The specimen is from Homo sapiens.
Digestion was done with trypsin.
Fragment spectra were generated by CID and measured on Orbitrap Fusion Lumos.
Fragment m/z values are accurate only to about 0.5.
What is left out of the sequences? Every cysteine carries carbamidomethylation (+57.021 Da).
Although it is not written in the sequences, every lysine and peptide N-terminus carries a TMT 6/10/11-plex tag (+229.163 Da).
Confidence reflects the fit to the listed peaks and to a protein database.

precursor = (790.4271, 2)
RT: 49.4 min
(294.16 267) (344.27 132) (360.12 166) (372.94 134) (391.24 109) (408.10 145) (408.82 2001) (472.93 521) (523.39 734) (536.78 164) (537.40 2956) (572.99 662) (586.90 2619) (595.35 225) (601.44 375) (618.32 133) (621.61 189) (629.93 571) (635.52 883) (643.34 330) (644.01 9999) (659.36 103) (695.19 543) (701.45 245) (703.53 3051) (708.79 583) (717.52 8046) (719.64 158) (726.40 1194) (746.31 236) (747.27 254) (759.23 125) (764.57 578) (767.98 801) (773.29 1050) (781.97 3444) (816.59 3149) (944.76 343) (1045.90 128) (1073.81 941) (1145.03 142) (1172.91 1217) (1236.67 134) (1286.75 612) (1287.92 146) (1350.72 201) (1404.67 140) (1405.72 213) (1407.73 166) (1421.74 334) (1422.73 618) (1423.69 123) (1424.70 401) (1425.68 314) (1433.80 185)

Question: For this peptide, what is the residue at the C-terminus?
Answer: Q, that is, glutamine.

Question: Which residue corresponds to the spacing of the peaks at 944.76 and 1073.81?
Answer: Subtraction gives 129.05, which matches the residue mass of glutamate (E) (129.04).

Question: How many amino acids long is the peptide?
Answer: 9 amino acid residues.

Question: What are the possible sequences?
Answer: NKDQEVNFQ
Est. probability: 0.99
Also possible: none

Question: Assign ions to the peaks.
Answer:
| m/z | ion |
|---|---|
| 644.01 | b7^2 |
| 717.52 | b8^2 |
| 816.59 | b3 |
| 537.40 | b5^2 |
| 586.90 | b6^2 |
| 1172.91 | b6 |
| 1073.81 | b5 |
| 1286.75 | b7 |
| 764.57 | y6 |
| 472.93 | b4^2 |
| 944.76 | b4 |
| 294.16 | y2 |
| 701.45 | b2 |
| 1287.92 | b7 M+1 |

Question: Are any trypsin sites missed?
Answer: Yes; the enzyme missed 1, after K2.

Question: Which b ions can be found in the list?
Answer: b2, b3, b4, b5, b6, b7 and b8.

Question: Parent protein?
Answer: Protein S100-A6 (S100A6, P06703), residues 63 to 71.

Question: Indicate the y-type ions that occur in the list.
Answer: y2 and y6.